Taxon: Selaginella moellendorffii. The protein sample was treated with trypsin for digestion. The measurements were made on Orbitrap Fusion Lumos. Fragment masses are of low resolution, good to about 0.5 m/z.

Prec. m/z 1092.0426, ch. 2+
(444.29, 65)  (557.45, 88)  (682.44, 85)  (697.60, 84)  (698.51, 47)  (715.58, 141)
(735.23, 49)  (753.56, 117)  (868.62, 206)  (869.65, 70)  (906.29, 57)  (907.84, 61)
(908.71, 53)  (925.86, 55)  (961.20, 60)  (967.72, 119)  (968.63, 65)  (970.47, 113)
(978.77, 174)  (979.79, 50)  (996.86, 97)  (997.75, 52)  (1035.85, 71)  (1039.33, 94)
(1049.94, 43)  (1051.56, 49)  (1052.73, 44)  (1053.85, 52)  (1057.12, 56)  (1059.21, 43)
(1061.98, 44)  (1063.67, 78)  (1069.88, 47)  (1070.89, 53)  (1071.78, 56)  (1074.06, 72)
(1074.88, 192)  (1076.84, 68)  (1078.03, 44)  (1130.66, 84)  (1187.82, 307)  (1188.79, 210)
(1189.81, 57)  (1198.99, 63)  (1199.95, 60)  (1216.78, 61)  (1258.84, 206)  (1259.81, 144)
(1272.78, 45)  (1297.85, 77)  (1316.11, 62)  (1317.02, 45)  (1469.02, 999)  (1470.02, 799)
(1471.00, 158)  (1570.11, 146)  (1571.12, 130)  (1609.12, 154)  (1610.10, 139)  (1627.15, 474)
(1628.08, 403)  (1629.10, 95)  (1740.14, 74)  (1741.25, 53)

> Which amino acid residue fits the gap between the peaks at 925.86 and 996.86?
The peaks are 71.00 apart, matching alanine (A) with residue mass 71.04.

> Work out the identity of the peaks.
444.29 b4, 557.45 b5, 682.44 y5, 697.60 b7-H2O, 715.58 b7, 735.23 y13++, 753.56 y6, 868.62 y7, 869.65 y7 isotope, 906.29 y17++, 907.84 b9-H2O, 925.86 b9, 967.72 y8, 968.63 y8 isotope, 970.47 y18++, 978.77 b10-H2O, 996.86 b10, 997.75 b10 isotope, 1053.85 b11, 1130.66 y9, 1187.82 y10, 1188.79 y10 isotope, 1198.99 b12-H2O, 1216.78 b12, 1258.84 y11, 1259.81 y11 isotope, 1297.85 b13-H2O, 1316.11 b13, 1317.02 b13 isotope, 1469.02 y13, 1470.02 y13 isotope, 1570.11 y14, 1571.12 y14 isotope, 1609.12 y15-H2O, 1610.10 y15-H2O isotope, 1627.15 y15, 1628.08 y15 isotope, 1740.14 y16, 1741.25 y16 isotope

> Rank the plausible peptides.
LMQAIGTPLAGYVDAYNETR
ID confidence: 0.99

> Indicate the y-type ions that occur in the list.
y5, y6, y7, y8, y9, y10, y11, y13, y14, y15, y16, y17 and y18.